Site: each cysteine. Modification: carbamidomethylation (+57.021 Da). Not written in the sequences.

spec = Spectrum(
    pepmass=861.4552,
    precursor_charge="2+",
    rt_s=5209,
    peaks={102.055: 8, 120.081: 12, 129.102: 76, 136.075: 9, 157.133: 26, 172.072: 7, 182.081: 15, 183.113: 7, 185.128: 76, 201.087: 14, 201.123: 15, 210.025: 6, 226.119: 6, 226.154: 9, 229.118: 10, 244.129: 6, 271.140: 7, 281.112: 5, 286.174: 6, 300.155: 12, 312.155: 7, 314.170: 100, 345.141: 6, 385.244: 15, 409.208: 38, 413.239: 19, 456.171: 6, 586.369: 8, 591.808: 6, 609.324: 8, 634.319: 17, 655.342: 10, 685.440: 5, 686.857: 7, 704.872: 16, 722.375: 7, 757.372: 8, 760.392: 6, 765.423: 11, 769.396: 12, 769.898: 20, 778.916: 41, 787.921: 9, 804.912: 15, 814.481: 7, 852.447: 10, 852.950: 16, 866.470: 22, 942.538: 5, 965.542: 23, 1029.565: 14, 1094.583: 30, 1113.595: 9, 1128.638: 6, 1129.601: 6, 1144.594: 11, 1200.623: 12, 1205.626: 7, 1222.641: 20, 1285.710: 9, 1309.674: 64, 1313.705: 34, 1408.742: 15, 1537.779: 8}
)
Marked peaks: 281.112: y2 +DF; 409.208: y3 +K; 609.324: y5 +SL; 765.423: y6 +R; 866.470: y7 +T; 965.542: y8 +V; 1094.583: y9 +E; 1222.641: y10 +Q; 1309.674: y11 +S; 655.342: y11(2+); 1408.742: y12 +V; 704.872: y12(2+); 1537.779: y13 +E; 769.396: y13(2+); 804.912: y14(2+) +A; 185.128: b2 +IA; 314.170: b3 +E; 413.239: b4 +V; 757.372: b7 +SQE; 1113.595: b10 +VTR; 1200.623: b11 +S; 1313.705: b12 +L; 778.916: b14(2+) +KD; 1205.626: y10-17; 760.392: y13-18(2+); 591.808: b11-18(2+); 157.133: a2; 286.174: a3; 385.244: a4; 1285.710: a12; 852.447: p-18(2+); 852.950: p-17(2+); 183.113: internal-VT-18; 201.087: internal-AE; 201.123: internal-VT; 229.118: internal-EV; 244.129: internal-KD; 300.155: internal-AEV; 345.141: internal-SQE; 102.055: E immonium; 120.081: F immonium; 769.898: y13(2+) iso1
Match: IAEVSQEVTRSLKDF, 99%
PTMs: none; Elemental formula: C75H124N20O26; Precursor mass error: -2.2 ppm; Explained intensity: 76%; Bond coverage: 14 of 14; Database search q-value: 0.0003; Precursor neutral mass: 1720.896 Da; Specificity: one end was not made by the enzyme; Stretches of unproven order: none

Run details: Sample species: Homo sapiens. Recorded for this sample: material: prefrontal cortex, sarkosyl-insoluble filament extract; clinical group: FTLD-TDP type C; extract: sarkosyl-insoluble, chymotrypsin digest; fraction: 1. Proteins were digested with chymotrypsin. Fragmentation by HCD; spectra measured on Q Exactive Plus.